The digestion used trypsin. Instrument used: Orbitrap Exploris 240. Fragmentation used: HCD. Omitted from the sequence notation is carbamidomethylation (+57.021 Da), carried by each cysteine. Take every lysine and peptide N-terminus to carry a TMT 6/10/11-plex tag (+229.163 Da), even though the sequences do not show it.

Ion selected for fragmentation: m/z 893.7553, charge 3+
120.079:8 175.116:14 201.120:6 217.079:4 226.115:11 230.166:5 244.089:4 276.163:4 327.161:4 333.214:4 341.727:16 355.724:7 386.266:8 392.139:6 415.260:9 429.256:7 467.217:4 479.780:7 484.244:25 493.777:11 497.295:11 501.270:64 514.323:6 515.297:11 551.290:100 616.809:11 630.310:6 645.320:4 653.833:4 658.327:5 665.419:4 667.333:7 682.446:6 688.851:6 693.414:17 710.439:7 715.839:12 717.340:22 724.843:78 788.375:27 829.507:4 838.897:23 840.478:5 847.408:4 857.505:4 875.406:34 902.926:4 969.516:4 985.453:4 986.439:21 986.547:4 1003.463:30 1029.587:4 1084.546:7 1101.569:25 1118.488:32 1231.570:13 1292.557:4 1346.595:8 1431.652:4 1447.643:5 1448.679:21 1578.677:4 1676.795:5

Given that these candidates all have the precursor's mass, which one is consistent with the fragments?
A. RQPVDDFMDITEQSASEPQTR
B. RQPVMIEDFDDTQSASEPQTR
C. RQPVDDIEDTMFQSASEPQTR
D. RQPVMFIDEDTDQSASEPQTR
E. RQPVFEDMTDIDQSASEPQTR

Final answer: E, RQPVFEDMTDIDQSASEPQTR. Matched b and y fragment ions: 16 for A, 15 for B, 15 for C, 17 for D and 30 for E.

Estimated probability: 0.99
Interpreted peaks: 120.079 [F immonium] | 175.116 [y1] | 217.079 [int. TD] | 226.115 [int. QP] | 230.166 [cleaved tag] | 244.089 [int. DQ] | 276.163 [y2] | 327.161 [int. PQT] | 355.724 [b4^2] | 386.266 [b1] | 392.139 [int. FED] | 429.256 [b5^2] | 484.244 [y4-17] | 493.777 [b6^2] | 497.295 [b2-17] | 501.270 [y4] | 514.323 [b2] | 551.290 [b7^2] | 616.809 [b8^2] | 630.310 [y5] | 658.327 [b9-18^2] | 667.333 [b9^2] | 682.446 [a4] | 693.414 [b4-17] | 710.439 [b4] | 715.839 [b10-18^2] | 717.340 [y6] | 724.843 [b10^2] | 788.375 [y7] | 829.507 [a5] | 838.897 [b12^2] | 840.478 [b5-17] | 857.505 [b5] | 875.406 [y8] | 902.926 [b13^2] | 969.516 [b6-17] | 985.453 [y9-18] | 986.439 [y9-17] | 986.547 [b6] | 1003.463 [y9] | 1084.546 [b7-17] | 1101.569 [b7] | 1118.488 [y10] | 1231.570 [y11] | 1346.595 [y12] | 1431.652 [b10-17] | 1447.643 [y13] | 1448.679 [b10] | 1578.677 [y14] | 1676.795 [b12]